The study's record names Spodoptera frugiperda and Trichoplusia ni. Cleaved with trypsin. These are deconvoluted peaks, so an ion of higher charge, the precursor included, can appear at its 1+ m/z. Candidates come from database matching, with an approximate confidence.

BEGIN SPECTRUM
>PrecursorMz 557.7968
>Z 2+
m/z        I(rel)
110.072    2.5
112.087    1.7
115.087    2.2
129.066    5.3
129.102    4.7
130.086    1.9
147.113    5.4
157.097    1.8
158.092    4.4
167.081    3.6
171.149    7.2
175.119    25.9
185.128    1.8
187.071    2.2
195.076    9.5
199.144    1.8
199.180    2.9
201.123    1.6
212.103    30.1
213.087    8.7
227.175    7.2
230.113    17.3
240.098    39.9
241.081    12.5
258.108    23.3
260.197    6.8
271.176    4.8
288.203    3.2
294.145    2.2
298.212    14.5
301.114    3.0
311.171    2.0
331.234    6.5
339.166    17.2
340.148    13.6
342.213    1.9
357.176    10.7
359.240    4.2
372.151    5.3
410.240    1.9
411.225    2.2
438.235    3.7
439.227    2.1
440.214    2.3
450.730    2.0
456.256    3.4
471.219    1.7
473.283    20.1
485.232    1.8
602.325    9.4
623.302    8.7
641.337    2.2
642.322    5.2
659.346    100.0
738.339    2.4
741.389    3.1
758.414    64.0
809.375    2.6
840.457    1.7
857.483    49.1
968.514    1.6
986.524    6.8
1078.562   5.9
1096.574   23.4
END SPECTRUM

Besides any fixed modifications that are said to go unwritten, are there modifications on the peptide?
No, none to report.

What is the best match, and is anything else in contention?
QEVVGENALR [almost certain]

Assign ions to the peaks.
112.087 (Imm-R-NH3), 129.102 (int(VG-CO)), 157.097 (int(VG)), 158.092 (y1-NH3), 171.149 (int(VV-CO)), 175.119 (y1), 185.128 (int(AL)), 187.071 (int(GE)), 199.144 (int(VV)), 230.113 (a2), 240.098 (b2-H2O), 241.081 (b2-NH3), 258.108 (b2), 271.176 (y2-NH3), 288.203 (y2), 301.114 (int(GEN)), 339.166 (b3-H2O), 340.148 (b3-NH3), 342.213 (y3-NH3), 357.176 (b3), 359.240 (y3), 372.151 (int(GENA)), 438.235 (b4-H2O), 456.256 (y4-NH3), 473.283 (y4), 602.325 (y5), 641.337 (y6-H2O), 659.346 (y6), 738.339 (b7-H2O), 741.389 (y7-NH3), 758.414 (y7), 809.375 (b8-H2O), 840.457 (y8-NH3), 857.483 (y8), 968.514 (y9-H2O), 986.524 (y9)

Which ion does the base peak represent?
The peak at m/z 659.346 comes from y6, that is, the last 6 residues (GENALR), charge 1+.

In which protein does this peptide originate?
SFRICE_000868 (SFRICE_000868, A0A2H1VP18, Spodoptera frugiperda), residues 130 to 139 (shared; other genes: 1).

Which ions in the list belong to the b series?
b2 and b3.